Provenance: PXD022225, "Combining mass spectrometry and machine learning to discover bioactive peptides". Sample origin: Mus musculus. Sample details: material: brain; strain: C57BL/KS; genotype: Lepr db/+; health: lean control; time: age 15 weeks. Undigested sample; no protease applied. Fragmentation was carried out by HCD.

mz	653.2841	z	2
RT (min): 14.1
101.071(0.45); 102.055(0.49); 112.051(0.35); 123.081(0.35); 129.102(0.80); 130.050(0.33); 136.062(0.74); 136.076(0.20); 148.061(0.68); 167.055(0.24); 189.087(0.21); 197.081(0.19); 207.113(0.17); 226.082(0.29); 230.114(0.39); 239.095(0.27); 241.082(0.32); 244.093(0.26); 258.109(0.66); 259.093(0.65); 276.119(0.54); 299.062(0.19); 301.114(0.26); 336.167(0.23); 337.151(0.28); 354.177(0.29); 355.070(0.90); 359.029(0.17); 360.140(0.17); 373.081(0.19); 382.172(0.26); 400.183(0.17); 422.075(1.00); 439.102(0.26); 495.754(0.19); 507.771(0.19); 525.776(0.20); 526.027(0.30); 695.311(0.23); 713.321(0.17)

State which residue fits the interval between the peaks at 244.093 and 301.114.
The residue mass of glycine (G) is 57.021, which matches the gap of 57.021.

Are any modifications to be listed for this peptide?
No reportable modification.

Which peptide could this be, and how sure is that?
1. ENGVQNAESTQE (0.99)

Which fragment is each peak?
y1 +E at 148.061, y2 +Q at 276.119, b2 +EN at 244.093, b3 +G at 301.114, b4 +V at 400.183, b7 +QNA at 713.321, y1-H2O at 130.050, y2-H2O at 258.109, y2-NH3 at 259.093, y3-NH3 at 360.140, b2-H2O at 226.082, b4-H2O at 382.172, b7-H2O at 695.311, a1 at 102.055, imm(Q) at 101.071

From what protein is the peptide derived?
Pro-MCH (Pmch, P56942), residues 117 to 128.

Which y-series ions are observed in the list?
y1 and y2.

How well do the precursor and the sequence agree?
That is an error of +4.3 ppm, since the calculated m/z is 653.2813.

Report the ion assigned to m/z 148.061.
The peak at m/z 148.061 comes from y1, that is, the last residue (E), charge 1+.